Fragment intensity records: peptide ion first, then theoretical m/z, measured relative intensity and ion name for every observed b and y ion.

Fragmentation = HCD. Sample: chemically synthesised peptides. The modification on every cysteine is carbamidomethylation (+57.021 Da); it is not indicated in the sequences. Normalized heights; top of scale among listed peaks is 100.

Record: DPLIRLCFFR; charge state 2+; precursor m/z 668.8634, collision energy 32
742.370 / 2% y5,
611.350 / 100% y9++,
326.171 / 1% b3,
175.119 / 4% y1

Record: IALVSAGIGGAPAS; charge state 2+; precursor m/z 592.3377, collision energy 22
1078.625 / 2% b13,
910.536 / 31% b11,
886.463 / 3% y11,
839.499 / 6% b10,
787.394 / 12% y10,
782.477 / 3% b9,
725.456 / 21% b8,
700.362 / 4% y9,
629.325 / 9% y8,
612.372 / 13% b7,
572.304 / 3% y7,
555.350 / 6% b6,
484.313 / 4% b5,
459.220 / 38% y6,
402.198 / 3% y5,
397.281 / 12% b4,
345.177 / 4% y4,
298.213 / 12% b3,
274.140 / 100% y3,
185.128 / 7% b2,
106.050 / 4% y1

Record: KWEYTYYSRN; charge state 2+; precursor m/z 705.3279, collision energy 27
1281.553 / 65% y9,
1095.474 / 100% y8,
966.432 / 71% y7,
871.398 / 5% b6,
803.368 / 49% y6,
708.335 / 7% b5,
702.321 / 28% y5,
639.301 / 20% b9++,
607.287 / 12% b4,
539.257 / 16% y4,
444.224 / 22% b3,
376.194 / 8% y3,
315.182 / 18% b2,
133.061 / 5% y1

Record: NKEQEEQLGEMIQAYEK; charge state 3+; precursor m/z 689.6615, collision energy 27
1316.579 / 9% b11,
1185.538 / 21% b10,
1181.587 / 16% y10,
1068.503 / 100% y9,
1056.496 / 11% b9,
1011.482 / 29% y8,
999.474 / 21% b8,
886.390 / 74% b7,
882.439 / 53% y7,
758.332 / 30% b6,
751.398 / 54% y6,
638.314 / 48% y5,
629.289 / 15% b5,
593.273 / 22% b10++,
528.751 / 9% b9++,
510.256 / 32% y4,
500.246 / 22% b4,
443.699 / 15% b7++,
441.723 / 7% y7++,
439.219 / 19% y3,
379.669 / 16% b6++,
376.203 / 8% y6++,
372.188 / 13% b3,
276.155 / 7% y2,
147.113 / 20% y1

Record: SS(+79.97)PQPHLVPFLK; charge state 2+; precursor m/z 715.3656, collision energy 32
1170.534 / 8% b10,
1078.641 / 36% y9,
950.582 / 100% y8,
926.413 / 12% b8,
853.529 / 13% y7,
716.471 / 13% y6,
603.386 / 17% y5,
588.350 / 42% y10++,
539.824 / 6% y9++,
504.318 / 90% y4,
475.795 / 29% y8++,
260.197 / 37% y2,
147.113 / 52% y1

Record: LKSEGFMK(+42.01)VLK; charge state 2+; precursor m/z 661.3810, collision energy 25
1175.649 / 6% b10,
1080.576 / 100% y9,
1062.565 / 11% b9,
993.544 / 11% y8,
963.497 / 3% b8,
864.501 / 16% y7,
807.480 / 3% y6,
793.391 / 2% b7,
662.351 / 2% b6,
660.411 / 4% y5,
604.839 / 27% y10++,
531.786 / 1% b9++,
529.371 / 3% y4,
482.252 / 2% b8++,
458.261 / 5% b4,
359.265 / 3% y3,
329.218 / 4% b3,
260.197 / 5% y2,
242.186 / 34% b2,
147.113 / 4% y1

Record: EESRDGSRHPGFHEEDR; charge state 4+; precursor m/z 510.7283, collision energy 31
889.380 / 5% y7,
832.358 / 4% y6,
746.837 / 15% b13++,
712.327 / 8% y12++,
685.290 / 25% y5,
678.308 / 69% b12++,
637.621 / 14% y16+++,
622.598 / 22% b16+++,
617.253 / 51% b5,
604.774 / 33% b11++,
594.607 / 14% y15+++,
584.256 / 3% b15+++,
562.249 / 9% y9++,
548.231 / 100% y4,
541.242 / 11% b14+++,
527.737 / 35% b9++,
513.563 / 12% y13+++,
502.226 / 30% b4,
498.227 / 24% b13+++,
493.720 / 53% y8++,
475.220 / 99% y12+++,
459.207 / 22% b8++,
419.188 / 35% y3,
416.683 / 11% y6++,
375.169 / 3% y9+++,
343.149 / 58% y5++,
290.146 / 21% y2,
175.119 / 31% y1

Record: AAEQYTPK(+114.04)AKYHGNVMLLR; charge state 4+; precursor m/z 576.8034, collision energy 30
1102.583 / 3% y9,
953.012 / 20% y15++,
939.519 / 4% y8,
871.480 / 28% y14++,
820.956 / 94% y13++,
802.460 / 16% y7,
772.430 / 9% y12++,
745.056 / 4% y18+++,
721.377 / 6% y17+++,
710.698 / 4% b18+++,
683.344 / 3% b11++,
678.363 / 8% y16+++,
651.361 / 13% y11++,
635.677 / 22% y15+++,
631.396 / 5% y5,
615.842 / 4% y10++,
581.323 / 34% y14+++,
563.246 / 2% b5,
551.795 / 3% y9++,
547.640 / 100% y13+++,
532.328 / 12% y4,
515.289 / 4% y12+++,
470.263 / 9% y8++,
401.287 / 9% y3,
400.183 / 4% b4,
288.203 / 2% y2,
272.124 / 8% b3,
175.119 / 7% y1,
143.081 / 30% b2

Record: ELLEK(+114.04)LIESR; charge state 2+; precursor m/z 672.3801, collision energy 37
1101.626 / 57% y8,
988.542 / 89% y7,
859.500 / 76% y6,
727.398 / 3% b5,
617.362 / 100% y5,
551.317 / 6% y8++,
504.278 / 63% y4,
494.775 / 3% y7++,
485.261 / 19% b4,
430.253 / 7% y6++,
391.194 / 51% y3,
356.218 / 13% b3,
262.151 / 55% y2,
243.134 / 58% b2,
175.119 / 13% y1

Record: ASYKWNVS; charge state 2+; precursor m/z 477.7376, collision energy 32
849.425 / 7% b7,
796.399 / 9% y6,
750.357 / 100% b6,
636.314 / 22% b5,
633.336 / 12% y5,
450.235 / 16% b4,
205.118 / 36% y2,
159.076 / 26% b2,
106.050 / 49% y1